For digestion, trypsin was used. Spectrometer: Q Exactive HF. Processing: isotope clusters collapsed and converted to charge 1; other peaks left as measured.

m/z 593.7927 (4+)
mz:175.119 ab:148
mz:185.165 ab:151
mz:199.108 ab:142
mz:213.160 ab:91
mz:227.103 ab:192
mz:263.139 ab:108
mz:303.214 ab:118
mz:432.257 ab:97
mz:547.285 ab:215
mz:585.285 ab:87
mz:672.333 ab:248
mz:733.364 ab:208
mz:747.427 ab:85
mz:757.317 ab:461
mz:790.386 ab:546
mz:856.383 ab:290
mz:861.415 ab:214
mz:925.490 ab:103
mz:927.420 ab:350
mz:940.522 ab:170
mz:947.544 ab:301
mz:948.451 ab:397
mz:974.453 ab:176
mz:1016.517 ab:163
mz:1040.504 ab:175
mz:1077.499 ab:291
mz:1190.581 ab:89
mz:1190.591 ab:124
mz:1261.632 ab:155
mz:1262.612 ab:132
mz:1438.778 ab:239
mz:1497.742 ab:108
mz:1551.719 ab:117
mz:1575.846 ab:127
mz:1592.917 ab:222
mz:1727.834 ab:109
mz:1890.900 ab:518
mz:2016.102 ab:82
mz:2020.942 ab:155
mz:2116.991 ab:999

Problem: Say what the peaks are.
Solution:
175.119	y(1)
303.214	y(2)
432.257	y(3)
547.285	y(4)
733.364	y(5)
790.386	y(6)
861.415	y(7)
948.451	y(8)
1077.499	y(9)
1190.581	y(10)
1497.742	y(13)
1727.834	y(15)
1890.900	y(16)
2116.991	y(18)
672.333	y(12)-NH3^2
199.108	internal PE-CO
227.103	internal PE
757.317	internal PEYTEH

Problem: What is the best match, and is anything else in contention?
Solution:
1. AALPEYTEHVALESAGWDEKR (prob. 0.99)

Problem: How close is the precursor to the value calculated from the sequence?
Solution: With a calculated m/z of 593.7934, the error comes to -1.2 ppm.

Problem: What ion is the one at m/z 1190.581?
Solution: The peak at m/z 1190.581 comes from y(10), that is, the last 10 residues (LESAGWDEKR), charge 1+.

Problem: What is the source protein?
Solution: Major facilitator superfamily (MFS) profile domain-containing protein (SMACR_12747, A0A8S8ZWR1), residues 25 to 45.